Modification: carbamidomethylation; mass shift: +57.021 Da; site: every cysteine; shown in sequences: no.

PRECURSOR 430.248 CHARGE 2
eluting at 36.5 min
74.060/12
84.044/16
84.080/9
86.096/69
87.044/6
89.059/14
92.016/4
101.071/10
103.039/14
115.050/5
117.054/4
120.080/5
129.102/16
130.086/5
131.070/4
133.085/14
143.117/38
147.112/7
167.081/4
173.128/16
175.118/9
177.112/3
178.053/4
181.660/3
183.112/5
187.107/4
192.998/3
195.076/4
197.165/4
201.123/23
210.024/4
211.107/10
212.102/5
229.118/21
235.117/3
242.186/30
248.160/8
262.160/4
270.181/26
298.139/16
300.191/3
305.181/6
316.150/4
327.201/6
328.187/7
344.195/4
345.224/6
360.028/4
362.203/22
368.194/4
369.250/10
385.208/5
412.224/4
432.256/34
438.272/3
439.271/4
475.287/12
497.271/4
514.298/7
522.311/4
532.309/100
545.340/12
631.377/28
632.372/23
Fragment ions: {"y1 +K": 147.11, "y2 +T": 248.16, "y3 +G": 305.18, "y4 +G": 362.20, "y5 +L": 475.29, "y6 +G": 532.31, "y7 +V": 631.38, "b2 +(fo)-SL": 229.12, "b3 +V": 328.19, "b4 +G": 385.21, "y1-H2O": 129.10, "y1-NH3": 130.09, "y4-H2O": 344.20, "y6-H2O": 514.30, "b2-H2O": 211.11, "a2": 201.12, "a3": 300.19, "internal-GG": 115.05, "internal-LVG": 270.18, "internal-VGLG": 327.20, "imm(T)": 74.06, "imm(K-NH3)": 84.08, "imm(L/I)": 86.10}
Ranking:
1. (fo)-SLVGLGGTK 0.80
2. S(fo)LVGLGGTK 0.05
Positional isomers that this scan does not fully resolve.
Protein match: Keratin, type II cytoskeletal 2 epidermal (KRT2, P35908); Taxon: Homo sapiens

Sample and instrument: The sample under study is from Mus musculus. Sample details: material: keratinocytes; genotype: Cre-inducible TurboID-MAP3K1 transgenic. Peptides were produced with trypsin as the protease. The spectra come from Orbitrap Eclipse, and fragmentation was by HCD.